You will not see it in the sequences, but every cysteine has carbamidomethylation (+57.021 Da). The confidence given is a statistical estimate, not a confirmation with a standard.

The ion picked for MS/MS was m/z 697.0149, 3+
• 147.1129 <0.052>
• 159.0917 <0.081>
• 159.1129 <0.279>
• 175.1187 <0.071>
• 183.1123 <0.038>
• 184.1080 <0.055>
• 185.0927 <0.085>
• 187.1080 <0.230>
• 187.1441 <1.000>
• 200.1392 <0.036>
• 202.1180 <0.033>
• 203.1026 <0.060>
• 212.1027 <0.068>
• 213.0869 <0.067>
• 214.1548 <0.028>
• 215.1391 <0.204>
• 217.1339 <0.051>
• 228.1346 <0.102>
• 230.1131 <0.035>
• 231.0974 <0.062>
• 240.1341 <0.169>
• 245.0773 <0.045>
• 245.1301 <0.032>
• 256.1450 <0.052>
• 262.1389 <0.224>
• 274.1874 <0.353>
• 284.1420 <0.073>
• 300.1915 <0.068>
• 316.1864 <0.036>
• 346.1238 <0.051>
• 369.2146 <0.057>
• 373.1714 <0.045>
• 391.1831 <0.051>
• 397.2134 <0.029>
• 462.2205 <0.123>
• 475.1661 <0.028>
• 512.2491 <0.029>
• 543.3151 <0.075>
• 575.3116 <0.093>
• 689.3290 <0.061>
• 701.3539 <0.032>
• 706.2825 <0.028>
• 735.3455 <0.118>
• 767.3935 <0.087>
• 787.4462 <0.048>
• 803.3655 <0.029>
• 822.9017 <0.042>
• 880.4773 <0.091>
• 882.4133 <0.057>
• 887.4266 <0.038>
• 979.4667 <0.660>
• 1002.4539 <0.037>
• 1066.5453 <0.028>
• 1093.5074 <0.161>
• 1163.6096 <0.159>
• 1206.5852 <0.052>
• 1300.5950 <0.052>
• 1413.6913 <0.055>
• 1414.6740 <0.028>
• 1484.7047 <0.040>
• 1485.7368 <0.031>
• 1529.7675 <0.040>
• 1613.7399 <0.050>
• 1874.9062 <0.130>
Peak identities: 187.1441 is a2; 215.1391 is b2; 262.1389 is y2; 316.1864 is b3; 346.1238 is int(TED); 373.1714 is y3-H2O; 391.1831 is y3; 462.2205 is y4; 475.1661 is int(TEDE); 575.3116 is y5; 822.9017 is y14 2+; 887.4266 is y15 2+; 1529.7675 is y13; 1874.9062 is y16
Candidate peptides:
  TLTEDEIDERLQAIAEKD (fairly confident, 90%)
Chemical formula: C87H145N23O36
Error: +0.3 ppm
Explained intensity: 33%
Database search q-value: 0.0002
Protein match: Proteasome alpha-type subunits domain-containing protein (BJF96_g7116, A0A2J8BY29)
Position in protein: 237-254
Species: Verticillium dahliae
Neutral mass: 2088.023 Da

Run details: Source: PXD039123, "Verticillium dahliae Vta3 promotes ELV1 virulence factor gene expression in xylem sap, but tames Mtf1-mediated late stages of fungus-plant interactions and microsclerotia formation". Source species: Verticillium dahliae JR2. Experimental condition: strain: JR2; material: mycelium; medium: potato dextrose medium; time: 5 days growth; extract: GFP-Trap pull-down eluate. Digestion protease: trypsin. Instrument used: Q Exactive HF. Note that fragments of known charge are reported as if singly charged.